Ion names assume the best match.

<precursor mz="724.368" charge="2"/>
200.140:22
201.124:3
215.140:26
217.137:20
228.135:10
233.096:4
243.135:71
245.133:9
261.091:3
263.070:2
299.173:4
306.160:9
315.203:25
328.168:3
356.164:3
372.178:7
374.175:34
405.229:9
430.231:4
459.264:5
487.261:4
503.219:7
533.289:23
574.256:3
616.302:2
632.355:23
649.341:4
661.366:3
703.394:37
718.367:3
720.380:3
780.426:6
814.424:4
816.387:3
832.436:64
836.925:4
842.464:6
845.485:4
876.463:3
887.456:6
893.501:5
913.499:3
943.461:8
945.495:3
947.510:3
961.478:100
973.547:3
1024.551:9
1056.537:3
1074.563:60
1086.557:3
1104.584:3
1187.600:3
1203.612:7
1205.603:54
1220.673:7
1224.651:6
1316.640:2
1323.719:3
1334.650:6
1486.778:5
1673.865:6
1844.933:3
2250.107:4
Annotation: y2 +MR (306.160), y3 +V (405.229), y4 +Q (533.289), y5 +V (632.355), y6 +A (703.394), y7 +E (832.436), y8 +E (961.478), y9 +L (1074.563), y10 +M (1205.603), y11 +E (1334.650), b2 +LE (243.135), b3 +M (374.175), b4 +L (487.261), b5 +E (616.302), b7 +EA (816.387), y7-H2O (814.424), y8-H2O (943.461), y10-H2O (1187.600), y11-H2O (1316.640), b3-H2O (356.164), a2 (215.140), a4 (459.264), int(VQ-CO) (200.140), int(ML-CO) (217.137), int(VQ) (228.135), int(EM-CO) (233.096), int(ML) (245.133), int(EM) (261.091), int(AVQ) (299.173), int(LEE) (372.178), int(EMLE) (503.219)
Candidate peptides: {"LEMLEEAVQVMR": "99%"}
PTMs: none | Molecular formula: C61H106N16O20S2 | Calculated monoisotopic mass: 1446.7211 Da | Matched intensity: 80% | Protein: F420-dependent glucose-6-phosphate dehydrogenase (fgd4, A0ABY3YWL5) | Position in protein: 124-135 | Observed mass: 1446.721 Da | Order taken from the database: M11-R12

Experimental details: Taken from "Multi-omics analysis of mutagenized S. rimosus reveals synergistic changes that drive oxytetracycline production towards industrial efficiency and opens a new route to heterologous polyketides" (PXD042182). Material from Streptomyces rimosus subsp. rimosus was analysed. Recorded for this sample: material: cells. Proteolysis: trypsin. These spectra were measured on Q Exactive HF. The software merged each recognised isotope cluster into one peak at charge 1.